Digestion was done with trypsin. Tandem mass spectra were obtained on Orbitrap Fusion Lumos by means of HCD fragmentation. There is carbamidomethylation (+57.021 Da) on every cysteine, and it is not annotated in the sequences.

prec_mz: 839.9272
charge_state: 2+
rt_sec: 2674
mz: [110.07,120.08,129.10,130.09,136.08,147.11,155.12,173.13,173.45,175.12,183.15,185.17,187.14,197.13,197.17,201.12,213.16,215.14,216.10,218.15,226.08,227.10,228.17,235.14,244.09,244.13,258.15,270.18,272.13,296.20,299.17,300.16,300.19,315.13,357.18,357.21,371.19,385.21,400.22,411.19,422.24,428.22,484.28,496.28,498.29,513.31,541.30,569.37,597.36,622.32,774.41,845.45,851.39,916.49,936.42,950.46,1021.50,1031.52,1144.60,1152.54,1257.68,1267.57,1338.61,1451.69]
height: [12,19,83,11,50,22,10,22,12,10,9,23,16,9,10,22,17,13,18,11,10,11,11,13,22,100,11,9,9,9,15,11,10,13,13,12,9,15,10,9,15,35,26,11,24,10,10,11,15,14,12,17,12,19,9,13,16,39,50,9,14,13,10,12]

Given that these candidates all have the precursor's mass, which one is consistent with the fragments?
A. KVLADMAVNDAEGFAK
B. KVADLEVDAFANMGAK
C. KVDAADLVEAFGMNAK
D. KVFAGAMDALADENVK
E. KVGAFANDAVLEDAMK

Chosen: A (KVLADMAVNDAEGFAK). b and y ions matched: 12 for A, 5 for B, 4 for C, 3 for D and 3 for E.

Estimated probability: 99%
Ions assigned: imm(F) = 120.08; y1-18 = 129.10; y1-17 = 130.09; y1 = 147.11; y2-17 = 201.12; y2 = 218.15; b2 = 228.17; y4 = 422.24; y6 = 622.32; y8 = 851.39; y9 = 950.46; y10 = 1021.50; y11 = 1152.54; y12 = 1267.57; y13 = 1338.61; y14 = 1451.69